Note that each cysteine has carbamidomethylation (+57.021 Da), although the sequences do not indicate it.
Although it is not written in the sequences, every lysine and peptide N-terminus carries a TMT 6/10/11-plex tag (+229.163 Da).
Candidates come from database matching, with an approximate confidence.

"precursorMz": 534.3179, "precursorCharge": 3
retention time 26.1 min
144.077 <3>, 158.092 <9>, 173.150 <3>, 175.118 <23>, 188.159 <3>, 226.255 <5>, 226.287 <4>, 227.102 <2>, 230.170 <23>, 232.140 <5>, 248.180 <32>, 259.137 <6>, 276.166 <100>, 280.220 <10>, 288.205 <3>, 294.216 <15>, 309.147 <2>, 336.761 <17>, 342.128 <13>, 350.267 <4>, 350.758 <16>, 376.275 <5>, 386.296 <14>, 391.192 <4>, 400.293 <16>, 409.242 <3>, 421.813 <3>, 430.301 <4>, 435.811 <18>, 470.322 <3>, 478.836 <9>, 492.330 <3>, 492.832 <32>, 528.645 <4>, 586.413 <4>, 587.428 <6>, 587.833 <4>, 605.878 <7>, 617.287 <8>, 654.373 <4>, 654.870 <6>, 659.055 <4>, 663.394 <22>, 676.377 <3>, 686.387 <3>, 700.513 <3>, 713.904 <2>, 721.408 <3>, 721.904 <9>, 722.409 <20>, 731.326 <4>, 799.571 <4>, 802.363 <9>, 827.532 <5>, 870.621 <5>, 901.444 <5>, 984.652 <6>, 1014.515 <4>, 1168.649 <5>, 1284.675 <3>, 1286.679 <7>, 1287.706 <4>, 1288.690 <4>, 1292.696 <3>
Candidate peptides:
  KIVANPEDTR (confident, 99%)
Modified residues: only the fixed ones
Elemental formula: C64[13C]8H123N17[15N]2O21
Precursor mass error: -2.0 ppm
Matched intensity: 61%
Bonds covered: 8 of 9
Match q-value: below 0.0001
Protein's organism: Homo sapiens
Neutral mass: 1599.932 Da
Annotated peaks: 175.118: y1 +R; 276.166: y2 +T; 391.192: y3 +D; 617.287: y5 +PE; 309.147: y5^2; 731.326: y6 +N; 802.363: y7 +A; 1014.515: y9 +IV; 587.428: b1 +K; 294.216: b1^2; 700.513: b2 +I; 350.758: b2^2; 799.571: b3 +V; 400.293: b3^2; 870.621: b4 +A; 435.811: b4^2; 984.652: b5 +N; 492.832: b5^2; 605.878: b7^2 +PE; 663.394: b8^2 +D; 158.092: y1-NH3; 259.137: y2-NH3; 528.645: prec-NH3^3; 227.102: internal PE; 342.128: internal PED; 230.170: intact tag

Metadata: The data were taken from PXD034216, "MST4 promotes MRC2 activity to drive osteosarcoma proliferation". Source species: Homo sapiens. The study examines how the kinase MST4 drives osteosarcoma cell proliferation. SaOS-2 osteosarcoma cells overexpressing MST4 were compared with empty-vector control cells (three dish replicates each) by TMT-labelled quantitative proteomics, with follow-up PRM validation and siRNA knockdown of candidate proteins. Sample details: strain: SaOS-2; material: osteosarcoma cells; tmt mix: MST4 overexpression and empty vector control, three replicates each. The proteins underwent trypsin digestion. For these measurements the instrument was Orbitrap Fusion and fragmentation was done by HCD.